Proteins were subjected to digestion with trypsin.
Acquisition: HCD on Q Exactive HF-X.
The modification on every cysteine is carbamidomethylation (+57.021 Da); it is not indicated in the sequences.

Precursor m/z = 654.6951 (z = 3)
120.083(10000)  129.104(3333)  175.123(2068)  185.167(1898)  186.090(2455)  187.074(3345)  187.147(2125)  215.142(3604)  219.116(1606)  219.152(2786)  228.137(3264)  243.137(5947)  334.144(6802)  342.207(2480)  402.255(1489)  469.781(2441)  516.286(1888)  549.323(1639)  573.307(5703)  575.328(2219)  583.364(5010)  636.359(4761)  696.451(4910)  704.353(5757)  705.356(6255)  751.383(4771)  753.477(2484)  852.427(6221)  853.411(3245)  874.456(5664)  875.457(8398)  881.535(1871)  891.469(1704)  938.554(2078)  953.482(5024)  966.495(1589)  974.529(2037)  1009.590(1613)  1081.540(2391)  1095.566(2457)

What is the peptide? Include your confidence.
VRDIVLGQGATTDSFINR
Reliability: 99%
Other candidates: nothing close

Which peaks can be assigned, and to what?
175.123 (y1 +R), 402.255 (y3 +IN), 549.323 (y4 +F), 636.359 (y5 +S), 751.383 (y6 +D), 852.427 (y7 +T), 953.482 (y8 +T), 1081.540 (y10 +GA), 583.364 (b5), 696.451 (b6 +L), 753.477 (b7 +G), 881.535 (b8 +Q), 938.554 (b9 +G), 469.781 (b9^2+), 1009.590 (b10 +A), 120.083 (F immonium)

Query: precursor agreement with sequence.
m/z calculated: 654.6850. Resulting error: +15.5 ppm.

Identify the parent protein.
Purine nucleoside phosphorylase DeoD-type (deoD, A0AAW8RFZ7, Carnobacterium divergens), residues 100 to 117.

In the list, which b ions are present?
b5, b6, b7, b8, b9 and b10.

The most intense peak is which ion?
At m/z 120.083 the ion is F immonium, which denotes the immonium ion of phenylalanine.